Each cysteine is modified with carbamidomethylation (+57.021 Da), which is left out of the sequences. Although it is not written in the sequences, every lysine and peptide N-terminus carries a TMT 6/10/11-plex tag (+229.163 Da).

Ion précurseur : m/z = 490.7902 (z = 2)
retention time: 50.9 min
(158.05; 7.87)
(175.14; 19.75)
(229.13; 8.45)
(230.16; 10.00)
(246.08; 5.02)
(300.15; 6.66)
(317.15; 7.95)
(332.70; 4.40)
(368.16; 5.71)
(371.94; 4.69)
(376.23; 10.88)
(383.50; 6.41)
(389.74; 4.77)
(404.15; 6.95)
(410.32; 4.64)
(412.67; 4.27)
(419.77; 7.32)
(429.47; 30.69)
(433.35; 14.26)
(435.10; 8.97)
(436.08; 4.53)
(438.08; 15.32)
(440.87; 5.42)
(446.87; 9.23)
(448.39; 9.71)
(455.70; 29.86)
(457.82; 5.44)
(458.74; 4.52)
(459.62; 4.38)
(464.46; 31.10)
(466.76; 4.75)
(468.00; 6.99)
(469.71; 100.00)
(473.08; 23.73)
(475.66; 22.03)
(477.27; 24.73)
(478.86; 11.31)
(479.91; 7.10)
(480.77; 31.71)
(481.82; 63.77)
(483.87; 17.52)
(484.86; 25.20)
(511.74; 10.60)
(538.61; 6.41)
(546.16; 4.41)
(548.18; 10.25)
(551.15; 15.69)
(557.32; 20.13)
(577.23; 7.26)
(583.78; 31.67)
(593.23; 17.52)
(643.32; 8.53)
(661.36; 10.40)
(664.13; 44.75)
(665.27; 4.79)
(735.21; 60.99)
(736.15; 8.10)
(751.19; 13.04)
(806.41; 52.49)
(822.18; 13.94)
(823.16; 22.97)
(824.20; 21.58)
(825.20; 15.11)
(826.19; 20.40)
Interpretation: SSFLAAR (95%)
Mods: only the fixed ones; Chemical formula: C41[13C]4H74N11[15N]O12; Theoretical neutral mass: 979.5654 Da; Backbone bonds with an ion: 5 of 6; Observed mass: 979.566 Da
Interpreted peaks:
158.05  y1-NH3
175.14  y1
246.08  y2
300.15  y3-NH3
376.23  a2
404.15  b2
481.82  prec-H2O 2+
551.15  b3
577.23  y5
664.13  y6
665.27  y6 M+1
735.21  b5
736.15  b5 M+1
806.41  b6

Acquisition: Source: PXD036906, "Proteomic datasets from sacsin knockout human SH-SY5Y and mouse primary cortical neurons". Organism of origin: Mus musculus. The protease used was trypsin. Method used for fragmentation: CID. MS2 resolution: low (0.5 m/z tolerance).